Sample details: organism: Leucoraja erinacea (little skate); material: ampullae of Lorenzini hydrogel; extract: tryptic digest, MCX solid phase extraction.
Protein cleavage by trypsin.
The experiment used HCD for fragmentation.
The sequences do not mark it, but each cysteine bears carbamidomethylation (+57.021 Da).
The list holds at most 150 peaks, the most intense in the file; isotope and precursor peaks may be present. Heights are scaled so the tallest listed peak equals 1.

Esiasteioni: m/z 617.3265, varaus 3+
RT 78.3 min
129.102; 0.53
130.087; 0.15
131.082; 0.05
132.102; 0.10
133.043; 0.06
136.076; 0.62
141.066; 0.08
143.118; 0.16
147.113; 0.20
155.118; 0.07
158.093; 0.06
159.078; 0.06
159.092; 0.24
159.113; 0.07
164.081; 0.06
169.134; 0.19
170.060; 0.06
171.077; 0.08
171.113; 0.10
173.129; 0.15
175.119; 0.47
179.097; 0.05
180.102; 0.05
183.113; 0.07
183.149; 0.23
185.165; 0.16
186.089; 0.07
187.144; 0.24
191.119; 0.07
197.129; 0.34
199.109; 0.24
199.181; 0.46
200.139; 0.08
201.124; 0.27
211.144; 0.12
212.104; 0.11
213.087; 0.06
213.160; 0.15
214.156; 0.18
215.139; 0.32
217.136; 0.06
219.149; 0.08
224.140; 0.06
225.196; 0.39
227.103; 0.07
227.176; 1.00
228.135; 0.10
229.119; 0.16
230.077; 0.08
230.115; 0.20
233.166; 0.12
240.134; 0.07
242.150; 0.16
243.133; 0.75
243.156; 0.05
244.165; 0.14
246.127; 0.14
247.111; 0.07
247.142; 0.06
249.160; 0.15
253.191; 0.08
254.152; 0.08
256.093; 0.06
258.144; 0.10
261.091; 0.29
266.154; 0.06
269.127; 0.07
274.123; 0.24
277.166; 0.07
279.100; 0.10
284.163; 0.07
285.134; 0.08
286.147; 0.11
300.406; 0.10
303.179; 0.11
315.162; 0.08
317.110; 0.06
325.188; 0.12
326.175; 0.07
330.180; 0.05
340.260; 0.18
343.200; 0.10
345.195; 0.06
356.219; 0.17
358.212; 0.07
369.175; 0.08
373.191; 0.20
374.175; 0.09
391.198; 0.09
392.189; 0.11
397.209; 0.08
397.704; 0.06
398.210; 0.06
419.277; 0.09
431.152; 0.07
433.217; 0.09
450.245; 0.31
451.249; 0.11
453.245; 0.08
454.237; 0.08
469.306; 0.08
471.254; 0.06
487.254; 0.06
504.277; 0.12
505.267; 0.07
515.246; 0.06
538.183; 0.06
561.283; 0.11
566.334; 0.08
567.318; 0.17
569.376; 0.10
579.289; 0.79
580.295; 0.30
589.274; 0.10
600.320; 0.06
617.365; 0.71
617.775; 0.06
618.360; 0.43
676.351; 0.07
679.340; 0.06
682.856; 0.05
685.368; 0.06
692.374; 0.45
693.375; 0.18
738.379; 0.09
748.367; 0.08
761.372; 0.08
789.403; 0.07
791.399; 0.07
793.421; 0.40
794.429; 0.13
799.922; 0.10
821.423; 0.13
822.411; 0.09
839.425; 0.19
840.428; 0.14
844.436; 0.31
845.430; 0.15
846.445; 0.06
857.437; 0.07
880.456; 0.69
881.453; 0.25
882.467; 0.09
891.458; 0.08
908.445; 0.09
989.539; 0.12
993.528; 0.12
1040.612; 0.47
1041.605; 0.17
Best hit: QLTQIDGTLSTIEFQR - 0.50 / QLTQIDGTLSTLEFQR - 0.50
Neutral mass: 1848.958 Da
Fragment assignments under the best match: 175.119: y1, 303.179: y2, 450.245: y3, 579.289: y4, 692.374: y5, 793.421: y6, 397.209: y6^2, 880.456: y7, 993.528: y8, 242.150: b2, 343.200: b3, 471.254: b4, 857.437: b8, 158.093: y1-NH3, 286.147: y2-NH3, 433.217: y3-NH3, 561.283: y4-H2O, 224.140: b2-H2O, 325.188: b3-H2O, 326.175: b3-NH3, 453.245: b4-H2O, 566.334: b5-H2O, 567.318: b5-NH3, 738.379: b7-H2O, 839.425: b8-H2O, 214.156: a2, 451.249: y3 M+1, 580.295: y4 M+1, 693.375: y5 M+1, 794.429: y6 M+1, 840.428: b8-H2O M+1, 881.453: y7 M+1